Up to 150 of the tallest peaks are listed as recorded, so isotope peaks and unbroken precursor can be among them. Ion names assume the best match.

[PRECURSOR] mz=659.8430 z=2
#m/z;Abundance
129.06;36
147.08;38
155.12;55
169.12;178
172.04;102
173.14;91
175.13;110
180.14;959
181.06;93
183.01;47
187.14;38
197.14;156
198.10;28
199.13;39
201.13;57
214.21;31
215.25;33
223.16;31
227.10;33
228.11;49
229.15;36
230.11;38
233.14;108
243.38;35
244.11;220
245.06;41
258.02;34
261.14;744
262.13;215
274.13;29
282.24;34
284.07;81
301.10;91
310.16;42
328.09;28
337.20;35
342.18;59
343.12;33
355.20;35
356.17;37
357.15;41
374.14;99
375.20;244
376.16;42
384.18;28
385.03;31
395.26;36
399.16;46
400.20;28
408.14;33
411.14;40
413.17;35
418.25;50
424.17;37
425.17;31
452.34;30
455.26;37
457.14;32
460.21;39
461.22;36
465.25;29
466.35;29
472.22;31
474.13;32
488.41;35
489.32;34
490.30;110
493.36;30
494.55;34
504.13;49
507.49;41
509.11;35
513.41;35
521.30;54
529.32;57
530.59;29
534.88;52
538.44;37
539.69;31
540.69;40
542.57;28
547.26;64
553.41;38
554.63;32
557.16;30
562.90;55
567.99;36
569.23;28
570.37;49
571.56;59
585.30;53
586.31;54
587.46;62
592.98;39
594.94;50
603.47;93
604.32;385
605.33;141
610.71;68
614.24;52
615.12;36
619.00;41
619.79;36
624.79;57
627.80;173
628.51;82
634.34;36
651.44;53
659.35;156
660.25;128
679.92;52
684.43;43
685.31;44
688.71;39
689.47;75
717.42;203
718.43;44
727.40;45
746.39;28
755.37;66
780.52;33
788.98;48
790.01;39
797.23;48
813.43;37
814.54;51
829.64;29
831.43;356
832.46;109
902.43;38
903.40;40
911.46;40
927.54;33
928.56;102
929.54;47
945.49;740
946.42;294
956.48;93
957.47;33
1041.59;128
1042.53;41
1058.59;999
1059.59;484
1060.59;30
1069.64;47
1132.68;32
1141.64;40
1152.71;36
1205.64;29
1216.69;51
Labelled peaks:
175.13 → y1
262.13 → y2
375.20 → y3
490.30 → y4
604.32 → y5
717.42 → y6
831.43 → y7
945.49 → y8
1058.59 → y9
1205.64 → y10
603.47 → y10++
261.14 → b2
374.14 → b3
472.22 → y4-H2O
586.31 → y5-H2O
813.43 → y7-H2O
1041.59 → y9-NH3
356.17 → b3-H2O
585.30 → b5-NH3
233.14 → a2
244.11 → y2-H2O or b2-NH3
376.16 → y3 13C
605.33 → y5 13C
718.43 → y6 13C
832.46 → y7 13C
946.42 → y8 13C
1042.53 → y9-NH3 13C
1059.59 → y9 13C
Top hit: LM(ox)INNLNDISR, probability 99%
Mods: oxidation on M2
Molecular formula: C54H95N17O19S
Calculated monoisotopic mass: 1317.6711 Da
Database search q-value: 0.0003
Taxon: Ruminiclostridium cellulolyticum
Order taken from the database: none

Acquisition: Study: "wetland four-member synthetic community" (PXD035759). Cell pellets lysed in SDS/DTT buffer at 60 °C, TCA/acetone precipitation, filter-aided sample preparation with Trypsin/LysC digestion; 2D-LC-MS/MS, label-free, on an Orbitrap instrument. Sample details: organism: Ruminiclostridium cellulolyticum + Desulfovibrio vulgaris + Methanospirillum hungatei + Methanosaeta concilii; strain: H10 + Hildenborough + JF-1 + GP6; material: cells (quad-culture cell pellet); medium: modified VM medium with 10 g/L cellulose. Cleaved with trypsin. Instrument used: LTQ Orbitrap Elite. Fragmentation used: HCD. Expect fragment mass errors of up to 0.5 m/z.